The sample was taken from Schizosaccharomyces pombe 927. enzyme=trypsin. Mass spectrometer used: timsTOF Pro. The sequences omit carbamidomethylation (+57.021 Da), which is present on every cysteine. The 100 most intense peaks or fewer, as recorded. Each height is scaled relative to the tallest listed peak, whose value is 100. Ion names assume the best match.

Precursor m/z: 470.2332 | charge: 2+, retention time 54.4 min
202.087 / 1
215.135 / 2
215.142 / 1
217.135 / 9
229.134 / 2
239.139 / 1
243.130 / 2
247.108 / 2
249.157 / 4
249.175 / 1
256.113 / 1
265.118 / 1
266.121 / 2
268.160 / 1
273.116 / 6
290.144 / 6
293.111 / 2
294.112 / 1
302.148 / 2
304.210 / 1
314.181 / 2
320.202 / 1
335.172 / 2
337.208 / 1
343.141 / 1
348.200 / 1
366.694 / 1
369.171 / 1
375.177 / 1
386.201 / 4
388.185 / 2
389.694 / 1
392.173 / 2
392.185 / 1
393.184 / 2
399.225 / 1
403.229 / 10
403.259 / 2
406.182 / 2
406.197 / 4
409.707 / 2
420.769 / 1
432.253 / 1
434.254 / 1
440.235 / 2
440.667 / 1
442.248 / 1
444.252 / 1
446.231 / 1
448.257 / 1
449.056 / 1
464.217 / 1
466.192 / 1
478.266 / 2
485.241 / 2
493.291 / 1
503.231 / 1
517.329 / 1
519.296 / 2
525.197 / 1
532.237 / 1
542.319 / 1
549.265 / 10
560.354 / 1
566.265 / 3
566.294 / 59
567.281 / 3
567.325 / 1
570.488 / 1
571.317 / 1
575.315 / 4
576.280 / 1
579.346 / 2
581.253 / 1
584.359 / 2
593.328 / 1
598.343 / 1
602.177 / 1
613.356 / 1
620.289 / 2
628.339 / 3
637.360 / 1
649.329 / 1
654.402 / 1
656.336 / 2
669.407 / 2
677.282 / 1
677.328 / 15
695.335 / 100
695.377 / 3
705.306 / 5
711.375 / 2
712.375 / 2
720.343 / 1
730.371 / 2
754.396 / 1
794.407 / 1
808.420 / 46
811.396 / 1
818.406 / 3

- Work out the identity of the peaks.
  290.144 is y2; 403.229 is y3; 566.294 is y4; 695.335 is y5; 808.420 is y6; 273.116 is y2-NH3; 386.201 is y3-NH3; 549.265 is y4-NH3; 677.328 is y5-H2O; 217.135 is a2; 265.118 is EY-CO internal; 293.111 is EY internal; 388.185 is LEY-H2O internal; 406.197 is LEY internal

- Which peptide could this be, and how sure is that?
  1. MLEYIDR (almost certain)